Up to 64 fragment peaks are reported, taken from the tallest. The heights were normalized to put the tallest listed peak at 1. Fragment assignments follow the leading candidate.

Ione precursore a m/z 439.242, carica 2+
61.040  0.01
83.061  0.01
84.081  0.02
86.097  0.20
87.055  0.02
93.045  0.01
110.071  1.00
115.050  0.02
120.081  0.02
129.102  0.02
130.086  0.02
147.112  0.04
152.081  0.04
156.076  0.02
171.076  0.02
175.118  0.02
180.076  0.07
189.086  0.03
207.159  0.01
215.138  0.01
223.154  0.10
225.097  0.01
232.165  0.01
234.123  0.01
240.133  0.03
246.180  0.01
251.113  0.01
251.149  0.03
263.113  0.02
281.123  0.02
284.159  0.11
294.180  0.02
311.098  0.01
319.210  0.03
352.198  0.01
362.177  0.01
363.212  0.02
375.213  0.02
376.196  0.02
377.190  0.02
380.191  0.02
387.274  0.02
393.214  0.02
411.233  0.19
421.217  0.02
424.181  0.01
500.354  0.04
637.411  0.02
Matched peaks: y1 147.112 | y2 294.180 | b2 115.050 | y1-H2O 129.102 | y1-NH3 130.086 | a2 87.055 | imm. K-NH3 84.081 | imm. L/I 86.097 | imm. F 120.081
Assignment: GGGDALIFK
Chance of being right: 90%
PTMs: none
Elemental formula: C40H64N10O12
Monoisotopic mass: 876.4705 Da
Share of listed intensity explained: 15%
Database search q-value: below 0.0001
Protein match: Protein SNQ2 (SNQ2, P32568)
Neutral mass: 876.469 Da
Residues the ladder does not order: G3-I7

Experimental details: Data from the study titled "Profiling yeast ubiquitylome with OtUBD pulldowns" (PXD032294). Biological source: Saccharomyces cerevisiae. Yeast grown in YPD to mid-log phase and lysed by cryogrinding with NEM. Lysate was native or urea-denatured, then pulled down with OtUBD or control resin and eluted with glycine pH 2.5. Proteins were MMTS-alkylated, trypsin-digested and analysed by LC-MS/MS on a Q Exactive. Conditions of this sample: material: whole cell lysate, affinity pulldown eluate; medium: YPD; time: mid-exponential phase. Enzymatic digestion was performed using trypsin. Note that the instrument was Q Exactive.